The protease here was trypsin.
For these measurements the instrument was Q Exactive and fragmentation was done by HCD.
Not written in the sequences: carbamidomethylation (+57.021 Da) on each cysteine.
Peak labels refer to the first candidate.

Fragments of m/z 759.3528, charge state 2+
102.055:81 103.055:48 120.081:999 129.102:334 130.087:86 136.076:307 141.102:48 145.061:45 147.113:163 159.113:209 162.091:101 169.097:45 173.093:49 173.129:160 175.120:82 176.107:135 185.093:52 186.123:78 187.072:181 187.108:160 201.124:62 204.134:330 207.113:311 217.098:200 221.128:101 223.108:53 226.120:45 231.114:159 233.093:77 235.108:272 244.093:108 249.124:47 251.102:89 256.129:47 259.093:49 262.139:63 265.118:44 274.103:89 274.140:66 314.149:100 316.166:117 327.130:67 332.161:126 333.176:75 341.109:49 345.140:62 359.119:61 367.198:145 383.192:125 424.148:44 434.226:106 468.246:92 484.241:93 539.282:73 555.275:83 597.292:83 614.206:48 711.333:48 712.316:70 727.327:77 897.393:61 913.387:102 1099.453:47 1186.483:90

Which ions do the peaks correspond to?
147.113 is y1 +K | 262.139 is y2 +D | 333.176 is y3 +A | 434.226 is y4 +T | 597.292 is y5 +Y | 712.316 is y6 +D | 249.124 is b2 +FT | 129.102 is y1-H2O | 130.087 is y1-NH3 | 231.114 is b2-H2O | 332.161 is b3-H2O | 221.128 is a2 | 102.055 is imm E | 120.081 is imm F | 136.076 is imm Y

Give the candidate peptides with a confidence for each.
FTTVEEVDYTADK (prob. 0.99)